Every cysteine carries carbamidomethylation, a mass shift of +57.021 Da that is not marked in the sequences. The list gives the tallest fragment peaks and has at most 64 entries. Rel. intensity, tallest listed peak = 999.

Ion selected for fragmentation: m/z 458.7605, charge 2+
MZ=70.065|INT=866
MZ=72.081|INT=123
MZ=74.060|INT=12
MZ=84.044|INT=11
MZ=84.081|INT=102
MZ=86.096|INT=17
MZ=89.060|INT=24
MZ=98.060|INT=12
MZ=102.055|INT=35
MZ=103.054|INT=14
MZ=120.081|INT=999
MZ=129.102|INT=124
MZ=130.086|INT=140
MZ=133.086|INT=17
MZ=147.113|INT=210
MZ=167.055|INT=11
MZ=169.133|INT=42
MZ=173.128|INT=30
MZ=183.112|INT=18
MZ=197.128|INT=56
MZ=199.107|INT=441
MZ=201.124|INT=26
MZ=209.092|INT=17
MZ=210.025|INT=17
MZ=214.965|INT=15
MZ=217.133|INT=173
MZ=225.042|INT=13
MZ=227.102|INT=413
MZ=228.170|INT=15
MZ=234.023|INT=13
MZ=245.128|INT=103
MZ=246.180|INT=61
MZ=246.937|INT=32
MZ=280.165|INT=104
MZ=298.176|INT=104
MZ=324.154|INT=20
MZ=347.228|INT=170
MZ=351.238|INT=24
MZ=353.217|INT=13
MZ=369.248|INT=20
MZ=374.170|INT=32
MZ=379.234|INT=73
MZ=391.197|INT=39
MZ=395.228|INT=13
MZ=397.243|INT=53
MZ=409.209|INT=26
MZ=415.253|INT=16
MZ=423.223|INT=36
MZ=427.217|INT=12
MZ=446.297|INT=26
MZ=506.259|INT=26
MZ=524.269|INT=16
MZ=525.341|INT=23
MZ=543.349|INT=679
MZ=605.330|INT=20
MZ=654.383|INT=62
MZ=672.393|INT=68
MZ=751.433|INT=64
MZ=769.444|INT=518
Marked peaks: {"y(1)": 147.113, "y(2)": 246.180, "y(3)": 347.228, "y(4)": 446.297, "y(5)": 543.349, "y(6)": 672.393, "y(7)": 769.444, "b(2)": 245.128, "b(3)": 374.170, "y(1)-H2O": 129.102, "y(1)-NH3": 130.086, "y(2)-H2O": 228.170, "y(5)-H2O": 525.341, "y(6)-H2O": 654.383, "y(7)-H2O": 751.433, "a(2)": 217.133, "int PV-CO": 169.133, "int VT-CO": 173.128, "int VT-H2O": 183.112, "int PV": 197.128, "int PE-CO": 199.107, "int VT": 201.124, "int PE-H2O": 209.092, "int PE": 227.102, "int PVT-H2O": 280.165, "int PVT": 298.176, "int PEP": 324.154, "int PVTV": 397.243, "int PEPV": 423.223, "int EPVT": 427.217, "int PEPVT": 524.269, "immonium P": 70.065, "immonium V": 72.081, "immonium T": 74.060, "immonium E-H2O": 84.044, "immonium K-NH3": 84.081, "immonium E": 102.055, "immonium F": 120.081}
Putative IDs: {"FPEPVTVK": "99%"}
PTMs: none
Formula: C44H69N9O12
Calculated mass: 915.5066 Da
Backbone bonds with an ion: 7 of 7
Observed mass: 915.506 Da
Order taken from the database: none

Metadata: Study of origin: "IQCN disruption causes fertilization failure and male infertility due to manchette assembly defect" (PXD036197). Sample source (organism): Mus musculus. The sample: strain: C57BL/6J; material: testis; time: 8 weeks of age; extract: calmodulin immunoprecipitation eluate. Enzyme: trypsin. The experiment used Q Exactive HF as its mass spectrometer. Multiply charged fragments may be listed at their singly charged m/z, since the data were charge-deconvoluted.